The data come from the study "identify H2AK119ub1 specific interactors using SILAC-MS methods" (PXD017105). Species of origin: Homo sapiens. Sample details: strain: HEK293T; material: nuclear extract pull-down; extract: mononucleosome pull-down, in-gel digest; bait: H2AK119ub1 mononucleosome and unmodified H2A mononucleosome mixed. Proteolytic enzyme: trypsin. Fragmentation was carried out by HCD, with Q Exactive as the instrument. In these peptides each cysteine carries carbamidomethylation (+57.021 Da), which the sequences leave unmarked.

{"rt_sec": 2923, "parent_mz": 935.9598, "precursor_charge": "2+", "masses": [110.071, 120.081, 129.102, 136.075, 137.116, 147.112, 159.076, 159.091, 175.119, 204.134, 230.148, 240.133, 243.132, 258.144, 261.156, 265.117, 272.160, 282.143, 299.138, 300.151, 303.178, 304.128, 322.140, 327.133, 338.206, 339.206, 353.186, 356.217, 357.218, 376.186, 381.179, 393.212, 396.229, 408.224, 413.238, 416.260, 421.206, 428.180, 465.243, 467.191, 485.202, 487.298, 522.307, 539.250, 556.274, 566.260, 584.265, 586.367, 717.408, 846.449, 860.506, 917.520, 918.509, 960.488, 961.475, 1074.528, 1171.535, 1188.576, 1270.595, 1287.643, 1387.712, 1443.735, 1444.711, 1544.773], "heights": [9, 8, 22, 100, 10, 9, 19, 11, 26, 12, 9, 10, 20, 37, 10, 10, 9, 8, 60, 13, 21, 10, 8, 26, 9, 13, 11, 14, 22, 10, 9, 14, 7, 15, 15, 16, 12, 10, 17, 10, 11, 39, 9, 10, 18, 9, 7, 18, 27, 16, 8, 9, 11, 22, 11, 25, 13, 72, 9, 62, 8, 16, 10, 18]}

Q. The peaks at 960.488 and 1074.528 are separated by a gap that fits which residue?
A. Gap of 114.040 observed, consistent with residue mass 114.043 for asparagine (N).

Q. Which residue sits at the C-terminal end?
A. R (arginine).

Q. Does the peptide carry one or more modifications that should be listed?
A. No, none to report.

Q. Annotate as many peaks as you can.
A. 175.12: y1 | 303.18: y2 | 416.26: y3 | 487.30: y4 | 586.37: y5 | 717.41: y6 | 846.45: y7 | 960.49: y8 | 1074.53: y9 | 1188.58: y10 | 1287.64: y11 | 1443.74: y13 | 1544.77: y14 | 327.13: b2 | 428.18: b3 | 485.20: b4 | 584.27: b5 | 467.19: b4-H2O | 566.26: b5-H2O | 299.14: a2 | 556.27: a5 | 159.08: internal TG | 240.13: internal TGV-H2O | 258.14: internal TGV | 265.12: internal YT | 304.13: internal YTG-H2O | 322.14: internal YTG | 421.21: internal YTGV | 136.08: imm(Y)

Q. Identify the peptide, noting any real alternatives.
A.
1. YYTGVVNNNEMVALQR | 99%

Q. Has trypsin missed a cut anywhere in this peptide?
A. No, none.